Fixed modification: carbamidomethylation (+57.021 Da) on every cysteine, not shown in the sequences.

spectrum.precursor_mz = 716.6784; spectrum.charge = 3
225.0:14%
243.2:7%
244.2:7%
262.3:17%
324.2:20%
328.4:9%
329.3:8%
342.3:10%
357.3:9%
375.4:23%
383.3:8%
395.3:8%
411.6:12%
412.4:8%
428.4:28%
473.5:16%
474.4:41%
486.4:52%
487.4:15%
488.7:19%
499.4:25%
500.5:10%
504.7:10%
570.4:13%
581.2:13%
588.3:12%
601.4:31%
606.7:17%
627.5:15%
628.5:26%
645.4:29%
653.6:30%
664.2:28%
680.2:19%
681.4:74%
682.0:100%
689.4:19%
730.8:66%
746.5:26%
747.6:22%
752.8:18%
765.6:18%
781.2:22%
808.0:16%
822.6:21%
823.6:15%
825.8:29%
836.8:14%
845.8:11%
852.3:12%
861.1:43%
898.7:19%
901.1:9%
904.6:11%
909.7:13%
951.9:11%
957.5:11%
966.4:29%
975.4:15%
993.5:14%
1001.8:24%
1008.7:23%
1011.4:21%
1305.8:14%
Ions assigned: none made
Interpretation: unidentified
Precursor neutral mass: 2147.013 Da

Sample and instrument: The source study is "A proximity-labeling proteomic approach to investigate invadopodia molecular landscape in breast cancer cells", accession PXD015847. Sample organism: Homo sapiens. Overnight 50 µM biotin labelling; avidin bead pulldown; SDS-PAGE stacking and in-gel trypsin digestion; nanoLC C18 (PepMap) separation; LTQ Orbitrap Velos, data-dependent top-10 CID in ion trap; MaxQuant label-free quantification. Experimental condition: strain: MDA-MB-231; material: cells; extract: avidin pulldown of biotinylated proteins. The peptides result from digestion with trypsin. The data come from LTQ Orbitrap Velos. Fragment m/z values are accurate only to about 0.5.